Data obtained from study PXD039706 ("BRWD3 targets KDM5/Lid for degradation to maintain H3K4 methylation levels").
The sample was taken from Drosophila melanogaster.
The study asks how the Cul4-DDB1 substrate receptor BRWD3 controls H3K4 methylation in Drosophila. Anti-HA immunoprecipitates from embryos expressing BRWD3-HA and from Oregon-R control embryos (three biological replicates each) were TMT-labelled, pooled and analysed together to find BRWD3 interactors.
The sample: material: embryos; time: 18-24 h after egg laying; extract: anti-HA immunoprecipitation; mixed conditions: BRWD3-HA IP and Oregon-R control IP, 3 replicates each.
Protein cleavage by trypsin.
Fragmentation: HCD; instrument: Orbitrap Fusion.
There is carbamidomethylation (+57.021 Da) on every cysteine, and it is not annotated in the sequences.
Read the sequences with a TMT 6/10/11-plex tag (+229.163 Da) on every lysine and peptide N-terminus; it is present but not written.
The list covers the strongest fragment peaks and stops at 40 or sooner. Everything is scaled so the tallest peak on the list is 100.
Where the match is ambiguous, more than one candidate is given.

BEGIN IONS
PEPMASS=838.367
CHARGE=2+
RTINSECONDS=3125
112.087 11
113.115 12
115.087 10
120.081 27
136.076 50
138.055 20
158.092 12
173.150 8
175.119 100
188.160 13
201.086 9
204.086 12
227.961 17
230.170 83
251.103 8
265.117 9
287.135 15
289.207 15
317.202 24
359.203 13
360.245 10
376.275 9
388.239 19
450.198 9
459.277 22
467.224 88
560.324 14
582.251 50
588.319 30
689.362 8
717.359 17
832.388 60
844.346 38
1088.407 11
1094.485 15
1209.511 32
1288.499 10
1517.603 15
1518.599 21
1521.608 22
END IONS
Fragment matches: y1 at 175.12 | y3 at 467.22 | y4 at 582.25 | y6 at 844.35 | y8 at 1088.41 | y10 at 1288.50 | b1 at 317.20 | b2 at 388.24 | b3 at 459.28 | b4 at 588.32 | b5 at 717.36 | b6 at 832.39 | b8 at 1094.49 | b9 at 1209.51 | y1-17 at 158.09 | y2-17 at 287.14 | y3-17 at 450.20 | a1 at 289.21 | a2 at 360.25 | a4 at 560.32 | a5 at 689.36 | AE internal at 201.09 | imm R-17 at 112.09 | imm F at 120.08 | imm Y at 136.08 | cleaved tag at 230.17
Best match: SAAEEDFDDYER, confident
Modified residues: only the fixed ones; Chemical formula: C68[13C]4H103N16[15N]O29; Theoretical neutral mass: 1674.7212 Da; Intensity explained: 80%; Cleavages seen: 9 of 11; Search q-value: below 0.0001; Organism: Drosophila melanogaster; Measured neutral mass: 1674.719 Da